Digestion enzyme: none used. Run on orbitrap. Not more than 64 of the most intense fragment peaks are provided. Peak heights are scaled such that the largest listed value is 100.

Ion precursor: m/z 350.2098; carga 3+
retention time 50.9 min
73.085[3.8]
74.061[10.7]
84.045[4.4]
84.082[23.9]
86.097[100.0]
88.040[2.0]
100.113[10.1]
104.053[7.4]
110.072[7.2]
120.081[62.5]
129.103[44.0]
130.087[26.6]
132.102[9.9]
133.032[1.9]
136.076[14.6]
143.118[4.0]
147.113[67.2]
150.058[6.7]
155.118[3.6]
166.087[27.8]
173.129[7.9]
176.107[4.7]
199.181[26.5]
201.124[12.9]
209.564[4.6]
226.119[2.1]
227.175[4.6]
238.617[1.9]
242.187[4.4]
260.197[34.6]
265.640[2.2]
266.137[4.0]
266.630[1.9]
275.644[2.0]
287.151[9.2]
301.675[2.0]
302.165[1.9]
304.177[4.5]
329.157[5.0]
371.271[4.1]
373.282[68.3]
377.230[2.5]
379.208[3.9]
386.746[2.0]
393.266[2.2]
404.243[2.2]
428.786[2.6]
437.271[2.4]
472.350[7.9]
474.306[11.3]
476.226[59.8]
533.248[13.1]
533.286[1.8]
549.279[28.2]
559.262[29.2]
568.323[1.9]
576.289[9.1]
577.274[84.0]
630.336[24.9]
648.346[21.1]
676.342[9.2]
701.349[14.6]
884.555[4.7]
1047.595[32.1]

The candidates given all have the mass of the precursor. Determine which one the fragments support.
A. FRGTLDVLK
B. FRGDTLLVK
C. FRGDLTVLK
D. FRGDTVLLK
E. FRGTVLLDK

Answer: D (FRGDTVLLK).

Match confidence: secure
Annotated peaks:
147.113 → y1 +K
74.061 → y1^2
260.197 → y2 +L
373.282 → y3 +L
472.350 → y4 +V
304.177 → b2 +FR
476.226 → b4 +GD
238.617 → b4^2
577.274 → b5 +T
676.342 → b6 +V
129.103 → y1-H2O
130.087 → y1-NH3
242.187 → y2-H2O
287.151 → b2-NH3
559.262 → b5-H2O
549.279 → a5
648.346 → a6
173.129 → TV-CO internal
199.181 → LL-CO internal
201.124 → TV internal
227.175 → LL internal
329.157 → RGD internal
84.082 → imm(K-NH3)
86.097 → imm(L/I)
88.040 → imm(D)
120.081 → imm(F)